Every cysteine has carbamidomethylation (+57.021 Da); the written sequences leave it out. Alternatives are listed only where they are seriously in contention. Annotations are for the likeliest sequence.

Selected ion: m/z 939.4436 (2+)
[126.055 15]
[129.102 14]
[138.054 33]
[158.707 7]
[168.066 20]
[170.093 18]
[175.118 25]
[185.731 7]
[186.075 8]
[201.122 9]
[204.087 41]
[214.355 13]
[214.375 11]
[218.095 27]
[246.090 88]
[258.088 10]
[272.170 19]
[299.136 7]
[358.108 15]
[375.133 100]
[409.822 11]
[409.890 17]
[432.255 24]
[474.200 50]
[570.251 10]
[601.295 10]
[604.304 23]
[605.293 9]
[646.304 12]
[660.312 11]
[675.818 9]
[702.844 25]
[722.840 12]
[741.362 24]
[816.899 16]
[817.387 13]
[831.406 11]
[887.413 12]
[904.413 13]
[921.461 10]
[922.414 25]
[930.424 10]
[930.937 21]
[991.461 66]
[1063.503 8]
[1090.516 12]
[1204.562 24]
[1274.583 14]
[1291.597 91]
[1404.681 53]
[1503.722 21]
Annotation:
- 175.118: y1 +R
- 432.255: y3 +KE
- 604.304: y5 +GD
- 741.362: y6 +H
- 904.413: y7 +Y
- 991.461: y8 +S
- 1090.516: y9 +V
- 1204.562: y10 +N
- 1291.597: y11 +S
- 646.304: y11++
- 1404.681: y12 +I
- 702.844: y12++
- 816.899: y14++ +EV
- 246.090: b2 +NM
- 375.133: b3 +E
- 474.200: b4 +V
- 1274.583: b11
- 358.108: b3-NH3
- 570.251: b5-NH3
- 218.095: a2
- 930.937: prec-NH3++
- 201.122: IS internal
Best candidate: NMEVISNVSYHGDKER (prob. 99%)
PTMs: none
Formula: C78H124N24O28S
Theoretical neutral mass: 1876.8738 Da
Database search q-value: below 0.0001
Observed mass: 1876.873 Da
Stretches of unproven order: N1-M2, G12-D13, K14-E15

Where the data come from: Sample source (organism): Dreissena rostriformis bugensis. Peptides were produced with trypsin as the protease. Measured on Q Exactive HF-X.